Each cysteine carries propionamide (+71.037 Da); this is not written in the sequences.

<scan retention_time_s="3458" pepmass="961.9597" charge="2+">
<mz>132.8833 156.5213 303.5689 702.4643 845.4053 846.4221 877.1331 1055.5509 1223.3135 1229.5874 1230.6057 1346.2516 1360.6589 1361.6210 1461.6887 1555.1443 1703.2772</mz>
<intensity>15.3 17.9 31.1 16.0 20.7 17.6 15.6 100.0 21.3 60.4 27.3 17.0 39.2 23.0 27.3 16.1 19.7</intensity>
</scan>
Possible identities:
1. FSVQTMCPIEGEGNIAR: 90%
PTMs: only the fixed ones
Molecular formula: C81H131N23O27S2
Theoretical neutral mass: 1921.9026 Da
Mass error: +1.2 ppm
Intensity explained: 51%
Species: Bos taurus
Neutral mass: 1921.905 Da
Peak annotations: y8 = 845.4053; y10 = 1055.5509; y11 = 1229.5874; y12 = 1360.6589; y13 = 1461.6887

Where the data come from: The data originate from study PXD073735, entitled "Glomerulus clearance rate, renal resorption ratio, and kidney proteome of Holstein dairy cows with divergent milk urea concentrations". The sample originates from Bos taurus. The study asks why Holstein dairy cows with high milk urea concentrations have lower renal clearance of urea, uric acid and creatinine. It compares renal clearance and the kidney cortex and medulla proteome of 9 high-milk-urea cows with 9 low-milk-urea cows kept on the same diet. The sample: strain: German Holstein; material: kidney cortex and medulla; medium: total mixed ration, 15% crude protein. The protein sample was treated with trypsin for digestion. MS/MS acquired on Q Exactive HF.